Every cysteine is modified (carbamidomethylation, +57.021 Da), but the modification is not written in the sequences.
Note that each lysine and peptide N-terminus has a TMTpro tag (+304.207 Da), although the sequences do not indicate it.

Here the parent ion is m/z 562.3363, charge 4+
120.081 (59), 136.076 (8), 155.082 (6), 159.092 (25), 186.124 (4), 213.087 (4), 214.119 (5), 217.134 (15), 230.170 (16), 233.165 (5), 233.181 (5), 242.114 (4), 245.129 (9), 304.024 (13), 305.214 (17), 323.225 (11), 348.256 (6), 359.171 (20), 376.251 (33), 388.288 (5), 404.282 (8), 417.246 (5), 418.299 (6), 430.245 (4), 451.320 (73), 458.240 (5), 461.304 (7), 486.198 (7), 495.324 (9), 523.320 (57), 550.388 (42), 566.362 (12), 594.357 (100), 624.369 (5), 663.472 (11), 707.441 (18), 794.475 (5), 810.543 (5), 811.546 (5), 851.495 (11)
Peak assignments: b3 = 594.357, y1 = 451.320, imm. F = 120.081, b2 = 523.320, y2 = 550.388, b1 = 376.251, int PFN = 359.171, b4 = 707.441, whole tag = 305.214, int PF-28 = 217.134, a3 = 566.362, b6 = 851.495, y3 = 663.472, int PF = 245.129, a2 = 495.324, a1 = 348.256, int GP = 155.082, int PFNV = 458.240, b5 = 794.475, int NV = 214.119, y4 13C = 811.546, y4 = 810.543, int NV-28 = 186.124, int SGP = 242.114
Proposed sequence: AFAISGPFNVQFLVK (very high)
PTMs: only the fixed ones
Chemical formula: C96[13C]14H170N20[15N]4O25
Monoisotopic mass: 2245.3120 Da
Intensity explained: 80%
Taxon: Rattus norvegicus
Neutral mass: 2245.316 Da
Order taken from the database: P7-Q11

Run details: This one is from Rattus norvegicus. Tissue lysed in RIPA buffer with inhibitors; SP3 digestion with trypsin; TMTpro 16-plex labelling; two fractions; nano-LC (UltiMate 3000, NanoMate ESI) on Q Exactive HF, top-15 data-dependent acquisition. Sample conditions: strain: Wistar (RjHan:WI), male; material: liver; fraction: 1. Protein cleavage by trypsin. Mass spectrometer Q Exactive HF, fragmentation HCD.